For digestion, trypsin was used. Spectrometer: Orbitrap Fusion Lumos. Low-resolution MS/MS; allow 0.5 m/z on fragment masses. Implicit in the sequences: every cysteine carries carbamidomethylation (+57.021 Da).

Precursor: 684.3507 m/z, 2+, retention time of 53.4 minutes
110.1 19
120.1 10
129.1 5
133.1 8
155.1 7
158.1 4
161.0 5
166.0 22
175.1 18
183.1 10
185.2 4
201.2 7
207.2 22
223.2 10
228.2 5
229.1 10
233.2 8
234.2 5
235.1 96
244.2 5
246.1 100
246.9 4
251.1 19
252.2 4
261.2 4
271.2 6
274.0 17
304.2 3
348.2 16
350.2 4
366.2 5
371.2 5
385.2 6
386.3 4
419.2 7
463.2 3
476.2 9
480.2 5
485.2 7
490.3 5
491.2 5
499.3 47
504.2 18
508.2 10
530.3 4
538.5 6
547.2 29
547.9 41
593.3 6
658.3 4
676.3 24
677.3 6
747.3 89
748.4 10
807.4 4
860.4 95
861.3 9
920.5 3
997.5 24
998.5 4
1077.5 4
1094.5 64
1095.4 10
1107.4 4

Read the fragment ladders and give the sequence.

The precursor sits at m/z 684.3507 with charge 2+, so the neutral mass is 1366.687 Da.

Here is the y series, read from the C-terminus and starting from water plus a proton (19.018):
y1 175.1: +156.1 = R
y3 419.2: +244.1 = possibly D + E, or F + P, or L/I + M, or M(+15.99) + P
y4 476.2: +57.0 = G
y5 547.2: +71.0 = A
y6 676.3: +129.1 = E
y7 747.3: +71.0 = A
y8 860.4: +113.1 = L/I
y9 997.5: +137.1 = H
y10 1094.5: +97.0 = P
The gap from the last y ion to the whole peptide (MH+) is 273.2, which corresponds to possibly C(+57.02) + L/I, or S + W

b ions read from the N-terminal end; the starting point is a proton (1.007):
b2 274.0: +273.0 = possibly C(+57.02) + L/I, or S + W
b3 371.2: +97.2 = P
b4 508.2: +137.0 = H

Partial sequence: (273.0 Da)PHLAEAG(244.1 Da)R. Any L could be I.

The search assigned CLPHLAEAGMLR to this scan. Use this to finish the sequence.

273.0 Da is C(cam)L, whose residues add up to 273.115.
244.1 Da is ML, whose residues add up to 244.125.
Total: 1366.685 Da calculated, 1366.687 Da from the precursor.

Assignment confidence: confident
Peak identities:
175.1 y1
419.2 y3
476.2 y4
547.2 y5
676.3 y6
747.3 y7
860.4 y8
997.5 y9
499.3 y9^2+
1094.5 y10
547.9 y10^2+
274.0 b2
371.2 b3
508.2 b4
158.1 y1-NH3
271.2 y2-NH3
530.3 y5-NH3
658.3 y6-H2O
1077.5 y10-NH3
133.1 a1
246.1 a2
480.2 a4
593.3 a5
110.1 imm(H)
677.3 y6 iso1
748.4 y7 iso1
861.3 y8 iso1
998.5 y9 iso1
1095.4 y10 iso1